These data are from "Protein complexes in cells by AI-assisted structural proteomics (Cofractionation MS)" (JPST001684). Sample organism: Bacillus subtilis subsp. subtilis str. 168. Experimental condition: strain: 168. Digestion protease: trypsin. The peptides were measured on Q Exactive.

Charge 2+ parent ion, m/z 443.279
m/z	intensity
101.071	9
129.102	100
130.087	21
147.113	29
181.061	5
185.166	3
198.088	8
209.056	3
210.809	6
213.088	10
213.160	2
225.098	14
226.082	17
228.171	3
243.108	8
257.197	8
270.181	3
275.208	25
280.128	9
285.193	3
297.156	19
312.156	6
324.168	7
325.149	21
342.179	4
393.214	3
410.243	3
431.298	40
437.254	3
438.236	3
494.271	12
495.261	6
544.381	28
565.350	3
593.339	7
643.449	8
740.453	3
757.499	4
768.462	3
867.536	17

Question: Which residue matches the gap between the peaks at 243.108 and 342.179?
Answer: The step is 99.071; valine (V) has residue mass 99.068 and matches it.

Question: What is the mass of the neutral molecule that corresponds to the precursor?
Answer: The calculation (m/z − 1.00728) × 2 returns 884.543 Da.

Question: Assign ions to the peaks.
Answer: y(1) (147.113), y(2) (275.208), y(4) (431.298), y(5) (544.381), y(6) (643.449), y(7) (757.499), b(2) (243.108), b(3) (342.179), y(1)-H2O (129.102), y(1)-NH3 (130.087), y(2)-H2O (257.197), b(2)-H2O (225.098), b(2)-NH3 (226.082), b(3)-H2O (324.168), b(3)-NH3 (325.149), b(4)-H2O (437.254), b(4)-NH3 (438.236), b(5)-H2O (494.271), b(5)-NH3 (495.261), b(6)-H2O (593.339), a(1) (101.071), int. VL-CO (185.166), int. VL (213.160), int. VK (228.171), int. VLG (270.181), int. GVK (285.193)

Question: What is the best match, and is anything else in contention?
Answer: QNVLGVKK
Est. probability: 0.99
Other possibilities: none in contention

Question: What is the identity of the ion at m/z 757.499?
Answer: At m/z 757.499: y(7), corresponding to the last 7 residues (NVLGVKK), charge 1+.

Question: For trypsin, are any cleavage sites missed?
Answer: Number missed: 1, directly after K7.

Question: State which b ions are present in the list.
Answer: b2 and b3.